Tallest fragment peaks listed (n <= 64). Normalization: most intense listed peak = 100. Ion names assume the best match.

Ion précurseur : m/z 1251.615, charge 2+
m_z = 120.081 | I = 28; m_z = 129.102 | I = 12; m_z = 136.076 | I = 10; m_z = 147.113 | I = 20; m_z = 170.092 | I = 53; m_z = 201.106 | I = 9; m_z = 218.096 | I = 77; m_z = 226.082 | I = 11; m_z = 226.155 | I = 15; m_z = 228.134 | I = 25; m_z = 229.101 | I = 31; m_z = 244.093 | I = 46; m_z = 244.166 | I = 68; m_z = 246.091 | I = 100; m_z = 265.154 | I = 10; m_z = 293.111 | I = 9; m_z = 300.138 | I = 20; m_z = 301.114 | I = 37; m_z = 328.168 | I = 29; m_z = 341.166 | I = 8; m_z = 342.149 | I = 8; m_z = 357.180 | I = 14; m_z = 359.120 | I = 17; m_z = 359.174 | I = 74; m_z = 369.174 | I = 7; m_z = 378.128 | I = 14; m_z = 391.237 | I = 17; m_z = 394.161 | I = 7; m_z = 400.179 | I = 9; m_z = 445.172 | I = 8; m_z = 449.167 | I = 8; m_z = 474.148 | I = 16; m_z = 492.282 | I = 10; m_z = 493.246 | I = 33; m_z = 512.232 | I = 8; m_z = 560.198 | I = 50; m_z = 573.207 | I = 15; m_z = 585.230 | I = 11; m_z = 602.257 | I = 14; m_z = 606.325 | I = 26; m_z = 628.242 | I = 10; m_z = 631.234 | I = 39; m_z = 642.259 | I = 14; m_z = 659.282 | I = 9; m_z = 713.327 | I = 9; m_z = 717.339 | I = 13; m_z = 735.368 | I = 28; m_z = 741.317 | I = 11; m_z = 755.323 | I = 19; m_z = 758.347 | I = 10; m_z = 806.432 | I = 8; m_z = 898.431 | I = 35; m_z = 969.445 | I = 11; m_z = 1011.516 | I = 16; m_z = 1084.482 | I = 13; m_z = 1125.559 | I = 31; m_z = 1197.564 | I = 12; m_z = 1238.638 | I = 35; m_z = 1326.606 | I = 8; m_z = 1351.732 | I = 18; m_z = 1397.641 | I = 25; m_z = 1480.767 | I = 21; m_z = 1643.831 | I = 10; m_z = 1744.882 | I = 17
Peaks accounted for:
* 147.113 = y1
* 244.166 = y2
* 391.237 = y3
* 492.282 = y4
* 606.325 = y5
* 735.368 = y6
* 898.431 = y7
* 1011.516 = y8
* 1125.559 = y9
* 1238.638 = y10
* 1351.732 = y11
* 1480.767 = y12
* 1643.831 = y13
* 1744.882 = y14
* 246.091 = b2
* 359.174 = b3
* 602.257 = b5
* 659.282 = b6
* 758.347 = b7
* 129.102 = y1-H2O
* 226.155 = y2-H2O
* 341.166 = b3-H2O
* 342.149 = b3-NH3
* 585.230 = b5-NH3
* 642.259 = b6-NH3
* 741.317 = b7-NH3
* 218.096 = a2
* 226.082 = internal-NE-H2O
* 228.134 = internal-IN
* 244.093 = internal-NE
* 293.111 = internal-YE
* 301.114 = internal-NEG
* 357.180 = internal-INE
* 394.161 = internal-TYE
* 120.081 = immonium F
* 136.076 = immonium Y
Call: NMINEGVTYEILNLYENTFPK (0.99)
PTMs: none; Molecular formula: C113H172N26O36S; Theoretical neutral mass: 2501.2148 Da; Cleavages seen: 18 of 20; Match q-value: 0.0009; Observed mass: 2501.215 Da; Order not fixed by the main ion series: N1-M2, N4-E5

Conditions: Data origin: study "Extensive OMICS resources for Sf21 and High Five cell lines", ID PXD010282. Species in the dataset: Spodoptera frugiperda and Trichoplusia ni. The sample: strain: Sf21; material: cells; extract: tryptic peptides, high pH reversed-phase prefractionated; method: MaxQuant Andromeda peak list, HCD FTMS. The enzyme used for digestion was trypsin. Note that fragments of known charge are reported as if singly charged.